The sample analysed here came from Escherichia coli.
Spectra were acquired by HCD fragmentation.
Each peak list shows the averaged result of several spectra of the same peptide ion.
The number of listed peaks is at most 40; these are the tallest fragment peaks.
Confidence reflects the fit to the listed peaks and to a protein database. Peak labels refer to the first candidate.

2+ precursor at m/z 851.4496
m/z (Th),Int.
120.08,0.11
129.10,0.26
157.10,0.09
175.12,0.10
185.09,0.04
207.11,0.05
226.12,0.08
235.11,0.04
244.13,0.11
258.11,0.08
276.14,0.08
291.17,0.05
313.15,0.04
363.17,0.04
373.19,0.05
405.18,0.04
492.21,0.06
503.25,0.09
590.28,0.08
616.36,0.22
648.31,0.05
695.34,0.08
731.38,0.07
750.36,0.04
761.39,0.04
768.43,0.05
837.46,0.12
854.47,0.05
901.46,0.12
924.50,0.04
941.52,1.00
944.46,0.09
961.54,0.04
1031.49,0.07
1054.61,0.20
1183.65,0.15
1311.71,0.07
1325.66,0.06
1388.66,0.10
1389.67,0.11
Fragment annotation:
120.08 imm(F)
129.10 a2
157.10 b2
175.12 y1
207.11 int. SF-CO
226.12 b3-H2O
235.11 int. SF
244.13 b3
258.11 int. QE
276.14 int. FQ
363.17 int. SFQ
373.19 b4-H2O
405.18 int. FQE
492.21 int. SFQE
616.36 y6
648.31 b6
731.38 y7
761.39 b7
924.50 y9-NH3
941.52 y9
1054.61 y10
1183.65 y11
1311.71 y12
Proposed peptide: GVSFQELPIDGNAAKR [high, 99%]
PTMs: none
Calculated monoisotopic mass: 1700.8846 Da
Share of listed intensity explained: 71%
Bonds covered: 9 of 15
Organism: Escherichia coli